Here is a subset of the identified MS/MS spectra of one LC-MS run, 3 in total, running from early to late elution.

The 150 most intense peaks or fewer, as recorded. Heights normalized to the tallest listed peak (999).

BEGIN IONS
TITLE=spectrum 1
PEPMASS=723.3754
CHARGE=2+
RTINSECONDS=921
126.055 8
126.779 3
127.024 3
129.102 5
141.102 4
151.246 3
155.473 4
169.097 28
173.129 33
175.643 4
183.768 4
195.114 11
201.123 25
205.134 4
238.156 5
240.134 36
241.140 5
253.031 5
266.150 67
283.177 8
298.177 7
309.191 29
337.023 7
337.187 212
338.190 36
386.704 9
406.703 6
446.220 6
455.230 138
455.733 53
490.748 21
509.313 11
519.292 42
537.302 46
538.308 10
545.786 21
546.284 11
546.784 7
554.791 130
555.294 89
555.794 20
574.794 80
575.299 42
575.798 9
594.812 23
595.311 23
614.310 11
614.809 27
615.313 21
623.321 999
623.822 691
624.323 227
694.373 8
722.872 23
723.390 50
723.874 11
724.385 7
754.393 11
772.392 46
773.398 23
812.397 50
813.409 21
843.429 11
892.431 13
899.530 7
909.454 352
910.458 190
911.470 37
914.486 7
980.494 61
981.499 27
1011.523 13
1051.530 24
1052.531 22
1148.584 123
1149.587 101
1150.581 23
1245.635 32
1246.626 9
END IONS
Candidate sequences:
* SLPPAAPPTTSNRH, 90%
Calculated monoisotopic mass: 1444.7423 Da; Source protein: Prolow-density lipoprotein receptor-related protein 1 (LRP1, Q07954); Stretches of unproven order: S1-L2, P8-H14
Fragment matches:
812.40: y7
406.70: y7++
909.45: y8 +P
455.23: y8++
980.49: y9 +A
490.75: y9++
1051.53: y10 +A
1148.58: y11 +P
574.79: y11++
1245.64: y12 +P
623.32: y12++
201.12: b2 +SL
298.18: b3 +P
537.30: b6 +PAA
892.43: y8-NH3
446.22: y8-H2O++
614.81: y12-NH3++
519.29: b6-H2O
173.13: a2
141.10: int(PA-CO)
169.10: int(PA)
195.11: int(PP)
240.13: int(PAA)
266.15: int(PPA)
337.19: int(PPAA)
241.14: int(PAA) M+1
338.19: int(PPAA) M+1
455.73: y8++ M+1
538.31: b6 M+1
575.30: y11++ M+1
575.80: y11++ M+2
615.31: y12-NH3++ M+1
623.82: y12++ M+1
624.32: y12++ M+2
910.46: y8 M+1
981.50: y9 M+1
1052.53: y10 M+1
1149.59: y11 M+1
1150.58: y11 M+2

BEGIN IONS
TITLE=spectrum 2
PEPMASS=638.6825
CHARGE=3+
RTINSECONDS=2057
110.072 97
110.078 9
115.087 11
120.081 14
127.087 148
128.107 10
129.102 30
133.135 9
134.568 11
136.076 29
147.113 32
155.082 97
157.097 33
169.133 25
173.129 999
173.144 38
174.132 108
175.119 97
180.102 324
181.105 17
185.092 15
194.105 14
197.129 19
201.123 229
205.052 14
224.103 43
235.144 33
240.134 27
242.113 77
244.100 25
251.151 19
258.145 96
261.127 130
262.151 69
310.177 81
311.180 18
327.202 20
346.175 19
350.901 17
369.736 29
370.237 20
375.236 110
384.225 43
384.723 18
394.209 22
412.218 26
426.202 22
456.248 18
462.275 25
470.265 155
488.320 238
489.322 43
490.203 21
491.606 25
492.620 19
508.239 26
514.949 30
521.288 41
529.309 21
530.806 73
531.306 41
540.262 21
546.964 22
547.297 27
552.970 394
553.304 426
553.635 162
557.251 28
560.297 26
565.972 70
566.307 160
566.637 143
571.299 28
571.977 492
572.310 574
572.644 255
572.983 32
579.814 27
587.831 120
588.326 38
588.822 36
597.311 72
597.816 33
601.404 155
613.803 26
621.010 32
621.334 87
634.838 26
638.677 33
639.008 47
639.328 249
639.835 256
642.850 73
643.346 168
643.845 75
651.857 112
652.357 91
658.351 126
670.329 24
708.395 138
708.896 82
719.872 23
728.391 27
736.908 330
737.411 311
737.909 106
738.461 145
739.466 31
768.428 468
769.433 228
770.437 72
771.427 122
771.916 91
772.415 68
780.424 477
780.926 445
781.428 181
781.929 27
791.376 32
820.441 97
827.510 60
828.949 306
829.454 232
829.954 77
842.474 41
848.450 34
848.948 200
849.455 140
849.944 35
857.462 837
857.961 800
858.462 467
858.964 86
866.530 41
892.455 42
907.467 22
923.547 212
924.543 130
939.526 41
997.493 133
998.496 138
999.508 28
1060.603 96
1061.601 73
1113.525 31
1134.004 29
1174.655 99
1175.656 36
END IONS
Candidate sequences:
* SLGPSGLQNHGQHLILSR, 99%
Calculated monoisotopic mass: 1913.0231 Da; Source protein: Ligand-dependent corepressor (LCOR, Q96JN0); Stretches of unproven order: S1-L2
Fragment matches:
175.12: y1 +R
262.15: y2 +S
375.24: y3 +L
488.32: y4 +I
601.40: y5 +L
738.46: y6 +H
369.74: y6++
866.53: y7 +Q
923.55: y8 +G
462.28: y8++
1060.60: y9 +H
530.81: y9++
1174.66: y10 +N
587.83: y10++
651.86: y11++ +Q
708.40: y12++ +L
736.91: y13++ +G
780.42: y14++ +S
828.95: y15++ +P
552.97: y15+++
857.46: y16++ +G
571.98: y16+++
201.12: b2 +SL
258.15: b3 +G
642.85: y11-H2O++
643.35: y11-NH3++
728.39: y13-NH3++
771.43: y14-H2O++
771.92: y14-NH3++
820.44: y15-NH3++
848.45: y16-H2O++
848.95: y16-NH3++
240.13: b3-H2O
173.13: a2
127.09: int(GP-CO)
155.08: int(GP)
157.10: int(PS-CO)
185.09: int(PS)
224.10: int(GPS-H2O)
242.11: int(GPS)
251.15: int(HL)
110.07: immonium H
174.13: a2 M+1
370.24: y6++ M+1
489.32: y4 M+1
531.31: y9++ M+1
553.30: y15+++ M+1
553.64: y15+++ M+2
572.31: y16+++ M+1
572.64: y16+++ M+2
572.98: y16+++ M+3
643.85: y11-NH3++ M+1
652.36: y11++ M+1
708.90: y12++ M+1
737.41: y13++ M+1
737.91: y13++ M+2
739.47: y6 M+1
772.42: y14-NH3++ M+1
780.93: y14++ M+1
781.43: y14++ M+2
781.93: y14++ M+3
829.45: y15++ M+1
829.95: y15++ M+2
849.46: y16-NH3++ M+1
857.96: y16++ M+1
858.46: y16++ M+2
858.96: y16++ M+3
924.54: y8 M+1
1061.60: y9 M+1
1175.66: y10 M+1

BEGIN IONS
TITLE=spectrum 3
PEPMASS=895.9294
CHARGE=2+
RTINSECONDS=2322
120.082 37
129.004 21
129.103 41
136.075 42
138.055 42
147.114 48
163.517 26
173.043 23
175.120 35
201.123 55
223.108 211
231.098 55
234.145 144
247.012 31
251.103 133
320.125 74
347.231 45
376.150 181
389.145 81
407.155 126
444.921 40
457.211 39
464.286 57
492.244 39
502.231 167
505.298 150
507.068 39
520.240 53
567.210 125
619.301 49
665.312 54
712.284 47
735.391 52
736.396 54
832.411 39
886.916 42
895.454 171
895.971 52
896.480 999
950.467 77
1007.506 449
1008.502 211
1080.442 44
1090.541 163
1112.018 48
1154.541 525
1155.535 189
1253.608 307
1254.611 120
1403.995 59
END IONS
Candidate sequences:
* SYSSLVM(ox)GSQTESALSK, 99%
Calculated monoisotopic mass: 1789.8404 Da; Source protein: Ligand-dependent corepressor (LCOR, Q96JN0); Stretches of unproven order: S1-Y2, S3-L5, S9-Q10, T11-E12, S13-A14
Fragment matches:
147.11: y1 +K
234.15: y2 +S
347.23: y3 +L
505.30: y5 +SA
735.39: y7 +TE
950.47: y9 +SQ
1007.51: y10 +G
1154.54: y11 +M(ox)
1253.61: y12 +V
251.10: b2 +SY
129.10: y1-H2O
1090.54: y11-CH4SO
320.13: b3-H2O
407.16: b4-H2O
520.24: b5-H2O
619.30: b6-H2O
223.11: a2
886.92: precursor-H2O++
201.12: int(SL)
231.10: int(TE)
136.08: immonium Y
1008.50: y10 M+1
1155.54: y11 M+1
1254.61: y12 M+1

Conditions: The sample analysed here came from Homo sapiens. These are HCD spectra.